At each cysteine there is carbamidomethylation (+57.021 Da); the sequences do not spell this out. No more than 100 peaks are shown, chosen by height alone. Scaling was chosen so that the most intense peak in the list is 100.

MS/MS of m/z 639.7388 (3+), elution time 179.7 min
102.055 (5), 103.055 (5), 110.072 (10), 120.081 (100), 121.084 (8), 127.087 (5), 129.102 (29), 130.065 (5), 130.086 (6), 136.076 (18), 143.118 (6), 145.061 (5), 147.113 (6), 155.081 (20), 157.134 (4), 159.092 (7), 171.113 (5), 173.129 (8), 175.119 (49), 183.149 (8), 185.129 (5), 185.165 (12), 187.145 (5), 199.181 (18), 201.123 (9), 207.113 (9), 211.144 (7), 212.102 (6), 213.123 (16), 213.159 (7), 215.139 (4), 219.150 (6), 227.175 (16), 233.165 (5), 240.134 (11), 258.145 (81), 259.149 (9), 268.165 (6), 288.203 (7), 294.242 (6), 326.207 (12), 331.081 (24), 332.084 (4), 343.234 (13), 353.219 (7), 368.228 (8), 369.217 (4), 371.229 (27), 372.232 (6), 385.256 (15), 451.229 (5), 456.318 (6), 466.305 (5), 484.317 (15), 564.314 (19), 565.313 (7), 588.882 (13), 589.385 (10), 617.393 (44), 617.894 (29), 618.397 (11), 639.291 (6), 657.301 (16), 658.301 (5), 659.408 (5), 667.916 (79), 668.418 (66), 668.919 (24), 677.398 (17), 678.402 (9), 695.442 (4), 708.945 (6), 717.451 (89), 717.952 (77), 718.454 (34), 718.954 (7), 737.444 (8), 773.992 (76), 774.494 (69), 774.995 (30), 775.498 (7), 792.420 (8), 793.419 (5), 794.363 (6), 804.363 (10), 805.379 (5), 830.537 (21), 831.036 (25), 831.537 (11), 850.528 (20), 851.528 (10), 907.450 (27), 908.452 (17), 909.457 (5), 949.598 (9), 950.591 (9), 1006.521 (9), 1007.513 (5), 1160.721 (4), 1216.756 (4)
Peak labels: 175.119 y1 +R | 288.203 y2 +L | 385.256 y3 +P | 588.882 y10^2 | 617.393 y11^2 +G | 667.916 y12^2 +T | 773.992 y14^2 +LV | 830.537 y15^2 +L | 145.061 b2 +SG | 258.145 b3 +L | 371.229 b4 +L | 484.317 b5 +L | 717.451 b14^2 | 368.228 y3-NH3 | 737.444 y6-NH3 | 850.528 y7-NH3 | 949.598 y8-NH3 | 1216.756 y11-NH3 | 659.408 y12-NH3^2 | 240.134 b3-H2O | 353.219 b4-H2O | 466.305 b5-H2O | 343.234 a4 | 456.318 a5 | 127.087 GP-CO internal | 143.118 GL-CO internal | 155.081 GP internal | 171.113 GL internal | 173.129 VT-CO internal | 183.149 PL-CO internal | 185.165 LV-CO internal | 199.181 LL-CO internal | 201.123 VT internal | 211.144 PL internal | 213.159 LV internal | 227.175 LL internal | 268.165 GPL internal | 259.149 b3 iso1 | 372.232 b4 iso1 | 589.385 y10^2 iso1 | 617.894 y11^2 iso1 | 618.397 y11^2 iso2 | 668.418 y12^2 iso1 | 668.919 y12^2 iso2 | 717.952 b14^2 iso1 | 718.454 b14^2 iso2 | 718.954 b14^2 iso3 | 774.494 y14^2 iso1 | 774.995 y14^2 iso2 | 775.498 y14^2 iso3 | 831.036 y15^2 iso1 | 831.537 y15^2 iso2 | 851.528 y7-NH3 iso1
Leading candidate: SGLLLVTGPLVLNRVPLR
Confidence in the match: 99%
PTMs: none | Chemical formula: C88H157N25O22 | Mass error: +0.6 ppm | Intensity explained: 69% | Bonds covered: 11 of 17 | Protein's organism: Homo sapiens

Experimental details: Material from Homo sapiens was analysed. Conditions of this sample: material: peripheral blood mononuclear cells; treatment: untreated control; extract: nuclear proteins; method: Q Exactive LC-MS/MS. Method used for fragmentation: HCD.